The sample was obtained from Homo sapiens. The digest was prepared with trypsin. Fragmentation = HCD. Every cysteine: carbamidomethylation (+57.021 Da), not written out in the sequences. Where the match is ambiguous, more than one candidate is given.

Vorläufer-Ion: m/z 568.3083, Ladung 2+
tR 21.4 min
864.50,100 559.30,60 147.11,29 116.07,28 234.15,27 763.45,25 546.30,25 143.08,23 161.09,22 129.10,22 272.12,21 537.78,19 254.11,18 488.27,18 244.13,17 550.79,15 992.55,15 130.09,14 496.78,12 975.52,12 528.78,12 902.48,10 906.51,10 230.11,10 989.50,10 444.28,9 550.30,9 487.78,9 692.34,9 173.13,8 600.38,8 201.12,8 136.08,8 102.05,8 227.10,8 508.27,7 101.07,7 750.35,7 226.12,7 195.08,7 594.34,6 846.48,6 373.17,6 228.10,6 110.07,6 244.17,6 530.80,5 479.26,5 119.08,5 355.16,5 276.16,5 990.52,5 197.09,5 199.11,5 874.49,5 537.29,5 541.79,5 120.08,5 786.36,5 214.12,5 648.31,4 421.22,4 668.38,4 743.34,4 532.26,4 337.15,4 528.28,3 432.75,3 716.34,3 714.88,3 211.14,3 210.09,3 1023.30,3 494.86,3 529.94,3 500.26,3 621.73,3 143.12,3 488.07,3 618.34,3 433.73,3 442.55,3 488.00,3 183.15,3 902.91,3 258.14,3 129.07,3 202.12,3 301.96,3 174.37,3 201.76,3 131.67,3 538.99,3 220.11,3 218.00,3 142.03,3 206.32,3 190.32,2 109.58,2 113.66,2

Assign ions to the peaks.
immonium Q = 101.07, a1 = 116.07, y1-H2O = 129.10, y1-NH3 = 130.09, immonium Y = 136.08, y1 = 147.11, int LS-CO = 173.13, int PL-CO = 183.15, int LS = 201.12, int QT-CO = 202.12, int PL = 211.14, int QT = 230.11, y2 = 234.15, a2 = 244.13, b2-H2O = 254.11, b2 = 272.12, b3-H2O = 355.16, b3 = 373.17, y7++ = 432.75, y4 = 444.28, y8-H2O++ = 487.78, y8-NH3++ = 488.27, y8++ = 496.78, p-H2O++ = 559.30, y5 = 600.38, b5 = 692.34, y6 = 763.45, y7-H2O = 846.48, y7 = 864.50, b7 = 902.48, y8-NH3 = 975.52, b8 = 989.50, y8 = 992.55

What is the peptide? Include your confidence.
[+42.0106]-TQTYRPLSK (99%)

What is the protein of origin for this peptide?
Sorbin and SH3 domain-containing protein 2 (SORBS2, O94875), residues 143 to 151.

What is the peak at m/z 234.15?
m/z: 234.15 | Ion: y2 | Description: the last 2 residues (SK), charge 1+

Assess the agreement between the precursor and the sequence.
With a calculated m/z of 568.3089, the error comes to -1.1 ppm.